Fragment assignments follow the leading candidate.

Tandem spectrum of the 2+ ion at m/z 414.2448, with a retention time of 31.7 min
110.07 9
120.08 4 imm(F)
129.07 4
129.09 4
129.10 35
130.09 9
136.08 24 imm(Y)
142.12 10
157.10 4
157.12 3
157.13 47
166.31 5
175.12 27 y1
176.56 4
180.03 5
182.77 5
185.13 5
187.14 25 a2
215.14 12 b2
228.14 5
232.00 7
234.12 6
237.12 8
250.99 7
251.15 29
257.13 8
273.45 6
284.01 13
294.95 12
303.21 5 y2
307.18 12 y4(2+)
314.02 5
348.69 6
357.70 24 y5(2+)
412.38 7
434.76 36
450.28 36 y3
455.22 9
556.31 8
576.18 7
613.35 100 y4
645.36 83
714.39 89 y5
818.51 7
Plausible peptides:
1. ITYFKR - 98%
Chemical formula: C40H62N10O9
Calculated mass: 826.4701 Da
Explained intensity: 46%
Bond coverage: 5 of 5
Taxon: Homo sapiens
Order not shown by the fragments: none

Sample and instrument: Taxonomy: Homo sapiens. Cleavage enzyme: trypsin. Spectra were acquired by HCD fragmentation.